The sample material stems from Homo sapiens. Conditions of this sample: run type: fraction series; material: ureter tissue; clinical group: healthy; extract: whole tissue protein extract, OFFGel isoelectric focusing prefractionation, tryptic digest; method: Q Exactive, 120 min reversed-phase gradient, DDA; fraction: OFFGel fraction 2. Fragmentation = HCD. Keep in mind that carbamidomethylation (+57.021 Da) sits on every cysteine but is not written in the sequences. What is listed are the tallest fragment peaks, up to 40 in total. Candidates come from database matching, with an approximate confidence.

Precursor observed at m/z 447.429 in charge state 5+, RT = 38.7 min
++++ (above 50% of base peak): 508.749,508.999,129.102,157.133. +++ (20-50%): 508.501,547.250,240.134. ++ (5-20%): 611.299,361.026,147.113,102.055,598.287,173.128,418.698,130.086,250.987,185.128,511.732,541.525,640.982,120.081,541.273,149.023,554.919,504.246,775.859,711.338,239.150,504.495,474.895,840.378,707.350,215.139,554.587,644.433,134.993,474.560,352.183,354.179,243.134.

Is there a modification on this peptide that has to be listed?
No.

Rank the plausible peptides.
ALQKLEEAEKAADESERGMK [99%]

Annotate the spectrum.
y1+ 147.113, y6+ 707.350, y6++ 354.179, y7++ 418.698, y9++ 511.732, y10++ 547.250, y11++ 611.299, y13++ 711.338, y13+++ 474.560, y14++ 775.859, y15++ 840.378, y16+++ 598.287, y17+++ 640.982, b2+ 185.128, y1-H2O+ 129.102, y1-NH3+ 130.086, a2+ 157.133, immonium E 102.055, y13+++ 13C 474.895